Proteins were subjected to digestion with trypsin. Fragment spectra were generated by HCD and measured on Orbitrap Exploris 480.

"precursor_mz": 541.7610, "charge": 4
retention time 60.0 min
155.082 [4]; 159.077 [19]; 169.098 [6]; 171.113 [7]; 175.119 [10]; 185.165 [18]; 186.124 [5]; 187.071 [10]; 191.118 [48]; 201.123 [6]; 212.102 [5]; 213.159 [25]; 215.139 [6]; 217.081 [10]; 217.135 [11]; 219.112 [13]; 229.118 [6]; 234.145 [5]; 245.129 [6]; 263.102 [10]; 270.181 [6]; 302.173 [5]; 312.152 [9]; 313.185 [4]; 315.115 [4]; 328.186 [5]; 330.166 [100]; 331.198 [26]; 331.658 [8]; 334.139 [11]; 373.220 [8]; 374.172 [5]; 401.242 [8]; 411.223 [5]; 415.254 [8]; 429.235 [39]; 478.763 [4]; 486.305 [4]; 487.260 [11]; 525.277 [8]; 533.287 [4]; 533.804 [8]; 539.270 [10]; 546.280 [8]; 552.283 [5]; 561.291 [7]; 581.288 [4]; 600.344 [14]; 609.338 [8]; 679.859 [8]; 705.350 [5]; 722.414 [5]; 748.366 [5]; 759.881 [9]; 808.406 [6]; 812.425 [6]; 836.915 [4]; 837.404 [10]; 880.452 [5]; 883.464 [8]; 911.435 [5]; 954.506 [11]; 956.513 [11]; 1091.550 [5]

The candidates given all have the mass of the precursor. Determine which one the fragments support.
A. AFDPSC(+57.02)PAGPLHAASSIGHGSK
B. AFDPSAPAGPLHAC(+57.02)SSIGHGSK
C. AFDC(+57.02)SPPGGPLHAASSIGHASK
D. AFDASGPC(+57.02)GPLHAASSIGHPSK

Best fit: D
Ion types: b and y; matched: 3 for A, 5 for B, 4 for C and 15 for D.

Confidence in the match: 0.99
Interpreted peaks:
- 191.118: a2
- 219.112: b2
- 234.145: y2
- 313.185: y3-H2O
- 331.198: y3
- 334.139: b3
- 525.277: y5
- 539.270: y16+++
- 546.280: y11++
- 679.859: y14++
- 759.881: y15++
- 808.406: y16++
- 812.425: y8
- 836.915: y17++
- 883.464: y9
- 954.506: y10
- 1091.550: y11
Probable second peptide in the scan: VGYKDGQYLLNPTR (3+, m/z 541.95): y1 175.119, y3 373.220, y4 487.260, y5 600.344, b7 748.366